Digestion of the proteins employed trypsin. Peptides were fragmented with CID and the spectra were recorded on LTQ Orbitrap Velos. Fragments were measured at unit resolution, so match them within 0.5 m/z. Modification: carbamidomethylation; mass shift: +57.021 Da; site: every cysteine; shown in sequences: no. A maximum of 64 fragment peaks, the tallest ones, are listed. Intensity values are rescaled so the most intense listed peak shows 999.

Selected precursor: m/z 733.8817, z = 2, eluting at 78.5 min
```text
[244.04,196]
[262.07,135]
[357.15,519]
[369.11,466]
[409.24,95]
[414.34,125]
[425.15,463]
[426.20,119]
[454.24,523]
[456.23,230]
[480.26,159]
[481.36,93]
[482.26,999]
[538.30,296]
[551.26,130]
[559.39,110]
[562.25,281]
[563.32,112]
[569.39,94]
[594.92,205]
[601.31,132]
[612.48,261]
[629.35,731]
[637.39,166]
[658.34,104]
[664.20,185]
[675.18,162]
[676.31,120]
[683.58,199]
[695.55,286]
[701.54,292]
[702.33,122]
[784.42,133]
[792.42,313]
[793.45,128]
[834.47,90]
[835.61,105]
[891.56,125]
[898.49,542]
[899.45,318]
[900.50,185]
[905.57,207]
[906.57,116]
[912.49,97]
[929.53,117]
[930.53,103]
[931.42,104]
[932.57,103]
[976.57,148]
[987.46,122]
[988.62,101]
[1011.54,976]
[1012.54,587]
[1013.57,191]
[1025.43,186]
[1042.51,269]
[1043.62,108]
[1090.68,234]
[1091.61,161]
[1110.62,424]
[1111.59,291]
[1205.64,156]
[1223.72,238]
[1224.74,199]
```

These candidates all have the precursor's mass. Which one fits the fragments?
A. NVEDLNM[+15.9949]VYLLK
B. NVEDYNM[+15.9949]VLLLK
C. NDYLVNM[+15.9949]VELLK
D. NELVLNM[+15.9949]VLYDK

Option D. Count of matched b and y ions: 1 for A, 0 for B, 3 for C and 18 for D.

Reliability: near certain, 99%
Annotation: y2 at 262.07 | y3 at 425.15 | y4 at 538.30 | y5 at 637.39 | y6 at 784.42 | y7 at 898.49 | y8 at 1011.54 | y9 at 1110.62 | y10 at 1223.72 | y10++ at 612.48 | b2 at 244.04 | b3 at 357.15 | b4 at 456.23 | b5 at 569.39 | b8 at 929.53 | b9 at 1042.51 | b10 at 1205.64 | b5-H2O at 551.26 | b8-NH3 at 912.49 | y3 isotope at 426.20 | y7 isotope at 899.45 | y8 isotope at 1012.54 | b9 isotope at 1043.62 | y9 isotope at 1111.59 | y10 isotope at 1224.74